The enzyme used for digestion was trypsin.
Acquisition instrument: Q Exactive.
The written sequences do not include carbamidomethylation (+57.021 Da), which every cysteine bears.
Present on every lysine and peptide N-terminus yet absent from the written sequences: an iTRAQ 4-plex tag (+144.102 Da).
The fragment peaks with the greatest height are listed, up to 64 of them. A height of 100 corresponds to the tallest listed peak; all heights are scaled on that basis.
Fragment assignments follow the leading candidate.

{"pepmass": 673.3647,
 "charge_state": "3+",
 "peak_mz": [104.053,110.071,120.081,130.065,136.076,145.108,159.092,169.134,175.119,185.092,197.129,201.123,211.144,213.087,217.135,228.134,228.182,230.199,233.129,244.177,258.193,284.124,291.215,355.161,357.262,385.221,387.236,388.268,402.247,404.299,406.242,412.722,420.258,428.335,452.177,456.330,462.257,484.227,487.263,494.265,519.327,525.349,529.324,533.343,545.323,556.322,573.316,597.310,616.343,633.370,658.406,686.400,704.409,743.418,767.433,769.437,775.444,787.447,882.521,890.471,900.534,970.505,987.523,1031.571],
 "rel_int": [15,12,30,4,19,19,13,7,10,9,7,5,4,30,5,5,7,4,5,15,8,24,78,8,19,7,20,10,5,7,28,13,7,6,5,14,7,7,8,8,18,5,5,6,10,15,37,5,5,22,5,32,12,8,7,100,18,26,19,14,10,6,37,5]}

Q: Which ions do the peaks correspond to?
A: M immonium 104.053; whole tag 145.108; W immonium 159.092; internal-PD-CO 185.092; internal-PD 213.087; internal-NL 228.134; a1+ 230.199; b1+ 258.193; internal-PDA 284.124; y1+ 291.215; internal-PDAA 355.161; b2+ 387.236; y2+ 406.242; y8++ 494.265; y3+ 519.327; a3+ 545.323; b3+ 573.316; y4-NH3+ 616.343; y4+ 633.370; a4+ 658.406; b4+ 686.400; y5+ 704.409; b5-H2O+ 769.437; y6+ 775.444; b5+ 787.447; b6-H2O+ 882.521; y7+ 890.471; b6+ 900.534; y8-NH3+ 970.505; y8+ 987.523; b7+ 1031.571

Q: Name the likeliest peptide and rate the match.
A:
1) LEWLTLMPDAANLDK (0.99)

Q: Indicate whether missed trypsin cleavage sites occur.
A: No site was missed.